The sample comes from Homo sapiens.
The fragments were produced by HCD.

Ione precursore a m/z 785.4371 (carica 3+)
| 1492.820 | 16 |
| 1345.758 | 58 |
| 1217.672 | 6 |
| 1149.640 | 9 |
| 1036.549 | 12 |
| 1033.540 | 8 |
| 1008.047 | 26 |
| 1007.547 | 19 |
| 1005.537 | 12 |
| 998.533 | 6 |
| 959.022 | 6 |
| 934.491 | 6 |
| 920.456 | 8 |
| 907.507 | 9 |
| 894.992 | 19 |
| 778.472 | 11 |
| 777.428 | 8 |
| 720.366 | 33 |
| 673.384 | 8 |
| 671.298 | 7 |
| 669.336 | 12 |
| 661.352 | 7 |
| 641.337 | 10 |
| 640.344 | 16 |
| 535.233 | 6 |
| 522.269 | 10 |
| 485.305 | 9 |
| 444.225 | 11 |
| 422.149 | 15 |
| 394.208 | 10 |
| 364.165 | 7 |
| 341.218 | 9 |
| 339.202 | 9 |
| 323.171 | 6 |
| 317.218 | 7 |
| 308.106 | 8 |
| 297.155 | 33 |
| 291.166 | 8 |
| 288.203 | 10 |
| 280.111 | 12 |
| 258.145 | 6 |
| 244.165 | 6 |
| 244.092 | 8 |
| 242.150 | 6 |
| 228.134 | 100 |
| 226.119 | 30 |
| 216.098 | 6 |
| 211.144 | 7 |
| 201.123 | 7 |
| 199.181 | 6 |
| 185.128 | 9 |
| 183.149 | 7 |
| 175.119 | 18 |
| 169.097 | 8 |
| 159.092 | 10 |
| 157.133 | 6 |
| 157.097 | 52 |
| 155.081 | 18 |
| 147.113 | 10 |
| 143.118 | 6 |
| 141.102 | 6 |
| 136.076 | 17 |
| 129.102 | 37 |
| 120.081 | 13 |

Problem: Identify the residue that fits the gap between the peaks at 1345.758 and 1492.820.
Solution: They sit 147.062 apart, and that matches phenylalanine (F) (residue mass 147.068).

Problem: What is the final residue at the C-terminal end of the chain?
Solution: It is lysine (K).

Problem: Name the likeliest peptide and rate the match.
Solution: (carb)-LALPGAPAQFPVLEEHRPLQK - 99%

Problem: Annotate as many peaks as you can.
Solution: 228.134 [b2+], 1345.758 [y11+], 157.097 [b1+], 129.102 [a1+], 297.155 [internal-PAQ], 226.119 [internal-PGA], 1008.047 [y18++ isotope], 894.992 [y15++], 1007.547 [y18++], 155.081 [internal-PG], 1492.820 [y12+], 640.344 [internal-PAQFPV], 120.081 [imm(F)], 1036.549 [y8+], 778.472 [y6+], 444.225 [internal-PAQF], 394.208 [internal-PGAPA], 147.113 [y1+], 522.269 [internal-PGAPAQ], 1149.640 [y9+], 185.128 [internal-AL], 485.305 [y4+], 907.507 [y7+], 341.218 [b3+], 339.202 [internal-PLQ], 169.097 [internal-AP], 673.384 [y11++], 183.149 [internal-LP-CO], 211.144 [internal-LP], 959.022 [y17++], 141.102 [internal-AP-CO], 323.171 [internal-PGAP], 157.133 [internal-AL-CO], 258.145 [y2-NH3+], 242.150 [internal-LQ], 998.533 [y18-H2O++]